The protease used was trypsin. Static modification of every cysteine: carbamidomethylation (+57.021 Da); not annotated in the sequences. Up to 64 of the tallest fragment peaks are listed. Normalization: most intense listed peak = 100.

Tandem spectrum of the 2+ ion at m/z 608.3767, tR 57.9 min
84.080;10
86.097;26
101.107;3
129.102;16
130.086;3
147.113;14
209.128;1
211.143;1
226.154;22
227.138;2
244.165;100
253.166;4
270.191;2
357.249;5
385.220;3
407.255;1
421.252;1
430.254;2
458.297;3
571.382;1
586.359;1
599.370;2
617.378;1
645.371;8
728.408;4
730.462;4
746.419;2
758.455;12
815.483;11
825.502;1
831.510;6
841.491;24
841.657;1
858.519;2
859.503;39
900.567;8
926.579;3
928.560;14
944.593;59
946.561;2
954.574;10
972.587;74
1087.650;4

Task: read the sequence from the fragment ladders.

For the precursor at m/z 608.3767 in charge state 2+, the neutral mass is 1214.739 Da.

y ladder, starting at 19.018 for water plus a proton, read from the C-terminus:
y1 147.113: +128.095 = K
y2 244.165: +97.052 = P
y3 357.249: +113.084 = L/I
y4 458.297: +101.048 = T
y5 571.382: +113.085 = L/I
y? 946.561: +375.179 = a gap that this step does not resolve
Last y -> MH+ (whole peptide): 269.19 = perhaps L/I + R (order unknown)

Series: b; read from: N-terminus; start: a proton (1.007):
b2 270.191: +269.184 = perhaps L/I + R (order unknown)
b3 385.220: +115.029 = D
b5 645.371: +260.151 = perhaps F + L/I (order unknown)
b6 758.455: +113.084 = L/I
b7 859.503: +101.048 = T
b8 972.587: +113.084 = L/I
Last b ion to MH+ minus water: 225.15 = perhaps K + P (order unknown)

That gives (269.184 Da)D(260.151 Da)LTLPK; these steps do not settle the rest. L = Leu or Ile.

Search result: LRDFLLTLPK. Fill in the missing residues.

- LR: calculated 269.185, observed 269.184
- FL: calculated 260.152, observed 260.151
The peptide's calculated mass is 1214.739 Da.

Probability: 0.99
Matched peaks: y1+ (147.113) | y2+ (244.165) | y3+ (357.249) | y4+ (458.297) | y5+ (571.382) | y8+ (946.561) | b2+ (270.191) | b3+ (385.220) | b5+ (645.371) | b6+ (758.455) | b7+ (859.503) | b7++ (430.254) | b8+ (972.587) | y1-H2O+ (129.102) | y1-NH3+ (130.086) | y2-H2O+ (226.154) | y2-NH3+ (227.138) | b2-NH3+ (253.166) | b7-H2O+ (841.491) | b7-H2O++ (421.252) | b8-H2O+ (954.574) | a5+ (617.378) | a6+ (730.462) | a7+ (831.510) | a8+ (944.593) | precursor-H2O++ (599.370) | int(LP) (211.143) | K-NH3 immonium (84.080) | L/I immonium (86.097) | K immonium (101.107)